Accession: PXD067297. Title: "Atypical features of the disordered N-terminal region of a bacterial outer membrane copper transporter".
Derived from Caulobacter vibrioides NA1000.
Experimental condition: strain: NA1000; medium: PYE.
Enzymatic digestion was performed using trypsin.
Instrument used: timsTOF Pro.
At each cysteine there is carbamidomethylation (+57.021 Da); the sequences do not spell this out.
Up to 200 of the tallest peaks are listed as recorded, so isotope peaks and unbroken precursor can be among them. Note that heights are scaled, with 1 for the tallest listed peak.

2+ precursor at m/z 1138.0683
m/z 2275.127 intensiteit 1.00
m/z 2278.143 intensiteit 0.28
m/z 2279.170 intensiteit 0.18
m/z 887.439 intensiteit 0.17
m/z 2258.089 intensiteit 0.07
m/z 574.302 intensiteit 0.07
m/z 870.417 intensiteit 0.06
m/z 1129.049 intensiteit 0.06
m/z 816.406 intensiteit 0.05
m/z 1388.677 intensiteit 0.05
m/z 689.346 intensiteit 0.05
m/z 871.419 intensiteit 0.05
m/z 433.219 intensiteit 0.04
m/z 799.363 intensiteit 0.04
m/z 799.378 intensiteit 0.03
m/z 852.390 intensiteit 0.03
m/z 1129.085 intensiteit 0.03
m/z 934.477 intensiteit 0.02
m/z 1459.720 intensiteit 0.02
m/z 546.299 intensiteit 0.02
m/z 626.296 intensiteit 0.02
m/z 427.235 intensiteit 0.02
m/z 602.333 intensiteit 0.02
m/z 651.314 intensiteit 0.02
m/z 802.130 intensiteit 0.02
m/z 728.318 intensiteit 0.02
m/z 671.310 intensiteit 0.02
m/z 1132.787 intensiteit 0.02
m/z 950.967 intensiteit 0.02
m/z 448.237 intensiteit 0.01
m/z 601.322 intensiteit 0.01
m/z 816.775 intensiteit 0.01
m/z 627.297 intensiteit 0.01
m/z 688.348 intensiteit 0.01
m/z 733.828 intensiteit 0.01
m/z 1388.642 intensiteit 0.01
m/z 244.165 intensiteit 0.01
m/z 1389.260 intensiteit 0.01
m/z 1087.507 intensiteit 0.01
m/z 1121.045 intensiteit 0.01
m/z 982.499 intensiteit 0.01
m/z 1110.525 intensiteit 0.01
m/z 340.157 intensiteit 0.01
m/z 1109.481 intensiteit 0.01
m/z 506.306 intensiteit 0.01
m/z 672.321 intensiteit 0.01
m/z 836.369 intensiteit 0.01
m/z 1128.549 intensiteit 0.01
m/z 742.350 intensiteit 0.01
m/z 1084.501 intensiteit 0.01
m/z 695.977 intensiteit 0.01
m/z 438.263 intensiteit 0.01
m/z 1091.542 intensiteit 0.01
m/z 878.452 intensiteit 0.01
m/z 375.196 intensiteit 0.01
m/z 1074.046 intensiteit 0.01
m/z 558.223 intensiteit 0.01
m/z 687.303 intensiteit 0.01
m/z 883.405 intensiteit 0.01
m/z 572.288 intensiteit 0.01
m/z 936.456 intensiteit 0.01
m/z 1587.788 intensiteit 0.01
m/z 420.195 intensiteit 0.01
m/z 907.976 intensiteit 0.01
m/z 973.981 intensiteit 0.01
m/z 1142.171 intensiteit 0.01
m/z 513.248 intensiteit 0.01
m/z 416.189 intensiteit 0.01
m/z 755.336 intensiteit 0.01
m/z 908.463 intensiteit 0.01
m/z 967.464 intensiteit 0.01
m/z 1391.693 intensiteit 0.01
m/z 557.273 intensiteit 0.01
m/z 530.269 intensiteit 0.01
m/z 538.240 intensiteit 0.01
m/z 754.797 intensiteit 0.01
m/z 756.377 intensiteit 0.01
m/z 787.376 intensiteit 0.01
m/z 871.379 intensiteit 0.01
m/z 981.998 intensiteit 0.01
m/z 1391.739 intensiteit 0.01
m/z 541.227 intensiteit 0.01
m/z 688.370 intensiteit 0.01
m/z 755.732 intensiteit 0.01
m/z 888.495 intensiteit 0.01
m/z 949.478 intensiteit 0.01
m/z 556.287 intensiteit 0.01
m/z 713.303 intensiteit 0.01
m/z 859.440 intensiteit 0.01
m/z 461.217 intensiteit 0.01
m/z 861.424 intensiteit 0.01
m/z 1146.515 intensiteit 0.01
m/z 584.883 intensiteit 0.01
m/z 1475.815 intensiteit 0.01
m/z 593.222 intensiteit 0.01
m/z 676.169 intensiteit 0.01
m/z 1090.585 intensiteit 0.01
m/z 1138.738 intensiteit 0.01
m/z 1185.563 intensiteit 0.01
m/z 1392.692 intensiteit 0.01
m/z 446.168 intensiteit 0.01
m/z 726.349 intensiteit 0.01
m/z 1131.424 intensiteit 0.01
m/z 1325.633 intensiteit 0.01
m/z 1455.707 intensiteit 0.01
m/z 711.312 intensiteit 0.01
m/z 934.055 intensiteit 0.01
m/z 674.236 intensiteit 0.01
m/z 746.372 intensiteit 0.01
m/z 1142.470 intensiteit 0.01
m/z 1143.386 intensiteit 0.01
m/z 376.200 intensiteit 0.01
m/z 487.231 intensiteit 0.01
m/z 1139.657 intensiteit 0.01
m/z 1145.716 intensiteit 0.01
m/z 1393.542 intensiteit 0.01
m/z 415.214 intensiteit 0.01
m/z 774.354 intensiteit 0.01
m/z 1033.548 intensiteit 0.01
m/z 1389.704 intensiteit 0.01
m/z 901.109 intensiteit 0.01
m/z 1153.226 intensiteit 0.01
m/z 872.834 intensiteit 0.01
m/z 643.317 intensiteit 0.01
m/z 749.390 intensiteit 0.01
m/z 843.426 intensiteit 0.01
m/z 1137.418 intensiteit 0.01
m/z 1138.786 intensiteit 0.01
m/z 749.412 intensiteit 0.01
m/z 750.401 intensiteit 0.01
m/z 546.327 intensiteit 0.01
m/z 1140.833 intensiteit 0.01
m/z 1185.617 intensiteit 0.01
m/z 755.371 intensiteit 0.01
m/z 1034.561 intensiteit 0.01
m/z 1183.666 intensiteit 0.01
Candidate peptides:
1. GANAFLNGAAPGGSGVGGAFNLMPK	highly likely
Molecular formula: C100H155N29O30S | Precursor error: +0.2 ppm | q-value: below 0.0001 | From protein: TonB-dependent receptor (CCNA_03023, A0A0H3CAJ6) | Organism: Caulobacter vibrioides | Measured neutral mass: 2274.122 Da
Peak assignments: y2 244.165, a5 433.219, b5 461.217, b6-H2O 556.287, b6-NH3 557.273, b6 574.302, y5 602.333, b7-NH3 671.310, b7 688.348, y6 749.412, b9-NH3 799.378, b9 816.406, a10 859.440, b10-NH3 870.417, b10-NH3 iso1 871.419, b10 887.439, y20^2 907.976, y9 934.477, b11-NH3 967.464, y10 1033.548, y23^2 1074.046, y11 1090.585, prec-H2O^2 1129.049, b14 1185.563, y15 1388.677, b18 1455.707, y16 1459.720, y18 1587.788, prec 2275.127